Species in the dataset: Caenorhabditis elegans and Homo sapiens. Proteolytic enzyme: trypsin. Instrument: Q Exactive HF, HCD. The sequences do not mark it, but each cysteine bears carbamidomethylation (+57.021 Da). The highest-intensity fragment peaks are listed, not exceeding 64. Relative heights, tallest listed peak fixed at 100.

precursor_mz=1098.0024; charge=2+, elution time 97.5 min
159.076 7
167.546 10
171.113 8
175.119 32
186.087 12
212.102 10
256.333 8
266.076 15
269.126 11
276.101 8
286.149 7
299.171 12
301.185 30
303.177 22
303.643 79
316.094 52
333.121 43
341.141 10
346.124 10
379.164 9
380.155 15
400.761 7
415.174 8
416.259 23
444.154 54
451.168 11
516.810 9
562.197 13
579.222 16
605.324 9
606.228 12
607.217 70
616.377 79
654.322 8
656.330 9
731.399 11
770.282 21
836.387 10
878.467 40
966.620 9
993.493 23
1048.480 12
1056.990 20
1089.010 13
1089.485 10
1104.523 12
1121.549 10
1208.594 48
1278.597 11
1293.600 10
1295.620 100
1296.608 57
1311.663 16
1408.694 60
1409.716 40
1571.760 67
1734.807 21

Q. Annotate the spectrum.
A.
* 175.12 = y1
* 303.18 = y2
* 416.26 = y3
* 616.38 = y5
* 731.40 = y6
* 878.47 = y7
* 993.49 = y8
* 1121.55 = y9
* 1208.59 = y10
* 1295.62 = y11
* 1408.69 = y12
* 1571.76 = y13
* 1734.81 = y14
* 186.09 = b2
* 333.12 = b3
* 286.15 = y2-NH3
* 1104.52 = y9-NH3
* 1278.60 = y11-NH3
* 316.09 = b3-NH3
* 444.15 = b4-NH3
* 606.23 = b5-H2O
* 607.22 = b5-NH3
* 770.28 = b6-NH3
* 836.39 = b7-CH4SO
* 1089.01 = prec-H2O²⁺
* 1089.49 = prec-NH3²⁺
* 276.10 = int(M(ox)Q)

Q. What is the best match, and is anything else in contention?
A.
#1 QGM(ox)QYYLSSQDFDSLLQR | 99%

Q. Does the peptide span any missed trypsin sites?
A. None were missed.

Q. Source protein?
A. Mitochondrial ubiquitin ligase activator of NFKB 1 (MUL1, Q969V5, Homo sapiens), residues 215 to 232.

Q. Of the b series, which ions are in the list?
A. b2 and b3.